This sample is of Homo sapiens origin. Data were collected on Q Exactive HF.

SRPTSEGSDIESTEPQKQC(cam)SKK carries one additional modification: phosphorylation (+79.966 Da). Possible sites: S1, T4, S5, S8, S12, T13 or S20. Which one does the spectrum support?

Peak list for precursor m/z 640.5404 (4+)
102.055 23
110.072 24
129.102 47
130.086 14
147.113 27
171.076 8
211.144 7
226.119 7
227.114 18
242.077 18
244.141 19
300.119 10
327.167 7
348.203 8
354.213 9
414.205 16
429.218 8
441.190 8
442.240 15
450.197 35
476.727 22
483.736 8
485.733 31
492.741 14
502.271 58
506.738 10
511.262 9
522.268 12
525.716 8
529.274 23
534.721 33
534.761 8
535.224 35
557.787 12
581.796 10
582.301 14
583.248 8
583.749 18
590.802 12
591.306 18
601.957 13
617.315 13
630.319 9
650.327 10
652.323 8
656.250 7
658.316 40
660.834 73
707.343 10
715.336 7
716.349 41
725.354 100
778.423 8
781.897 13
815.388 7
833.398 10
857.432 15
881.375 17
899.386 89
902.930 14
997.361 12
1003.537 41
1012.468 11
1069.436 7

A fit to b5 at 529.274, b6 at 658.316 and b7 at 715.336 is obtained with S8 and not with S5. With the modification on S8 there is a fit to b4 at 442.240, b5 at 529.274 and b6 at 658.316; with it on T4 there is not. The assignment to S8 agrees with y11^2+ at 660.834, y12^2+ at 725.354 and y13^2+ at 781.897, while the assignment to S12 does not. The peptide is SRPTSEGS(ph)DIESTEPQKQC(cam)SKK; the site is S8.

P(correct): 0.98
Marked peaks:
102.055  imm(E)
129.102  y1-H2O
130.086  y1-NH3
147.113  y1
226.119  int PQ
227.114  b2-NH3
244.141  b2
354.213  int PQK
442.240  b4
450.197  b9-H3PO4^2+
502.271  y8^2+
506.738  b10-H3PO4^2+
511.262  b5-H2O
522.268  y4
529.274  b5
557.787  y9-H2O^2+
617.315  y10^2+
630.319  a6
650.327  y5
652.323  y11-NH3^2+
658.316  b6
660.834  y11^2+
715.336  b7
716.349  y12-H2O^2+
725.354  y12^2+
778.423  y6
781.897  y13^2+
899.386  b9-H3PO4
997.361  b9
1003.537  y8
1012.468  b10-H3PO4